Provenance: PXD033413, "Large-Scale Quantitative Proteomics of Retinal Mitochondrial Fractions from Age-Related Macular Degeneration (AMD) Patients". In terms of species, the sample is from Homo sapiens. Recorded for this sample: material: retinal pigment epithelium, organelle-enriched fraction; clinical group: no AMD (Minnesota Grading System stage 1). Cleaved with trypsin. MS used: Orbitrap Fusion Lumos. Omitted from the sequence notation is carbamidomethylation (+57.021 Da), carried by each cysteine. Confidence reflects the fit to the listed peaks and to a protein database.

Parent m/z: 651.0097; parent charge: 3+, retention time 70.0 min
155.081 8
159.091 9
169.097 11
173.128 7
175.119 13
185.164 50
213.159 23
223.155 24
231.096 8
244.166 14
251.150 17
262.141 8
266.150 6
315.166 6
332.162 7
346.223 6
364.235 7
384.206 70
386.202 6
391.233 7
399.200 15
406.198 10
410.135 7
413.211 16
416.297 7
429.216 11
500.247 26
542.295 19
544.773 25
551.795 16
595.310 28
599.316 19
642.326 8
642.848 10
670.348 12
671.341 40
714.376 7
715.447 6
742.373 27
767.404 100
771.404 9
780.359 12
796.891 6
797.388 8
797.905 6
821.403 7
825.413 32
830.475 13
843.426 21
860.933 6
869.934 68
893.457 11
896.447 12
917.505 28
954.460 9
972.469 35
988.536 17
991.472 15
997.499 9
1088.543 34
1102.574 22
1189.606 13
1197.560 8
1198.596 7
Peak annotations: [(262.141, "y2"), (399.200, "y3"), (500.247, "y4"), (599.316, "y5"), (670.348, "y6"), (767.404, "y7"), (384.206, "y7^2+"), (896.447, "y8"), (997.499, "y9"), (1197.560, "y11"), (821.403, "y15^2+"), (869.934, "y16^2+"), (213.159, "b2"), (860.933, "y16-H2O^2+"), (185.164, "a2"), (266.150, "int. PPA"), (332.162, "int. PAY"), (406.198, "int. YLE"), (429.216, "int. PPAY"), (542.295, "int. PPAYL"), (671.341, "int. PPAYLE")]
Leading candidate: VLPPAYLEATEPAVTHDK
P(correct): 99%
Alternatives: none
Elemental formula: C89H139N21O28
Calculated mass: 1950.0098 Da
Precursor error: -1.3 ppm
Matched intensity: 47%
Bonds covered: 11 of 17
Organism: Homo sapiens
Order not shown by the fragments: V1-L2, P4-L7, E8-A9, D17-K18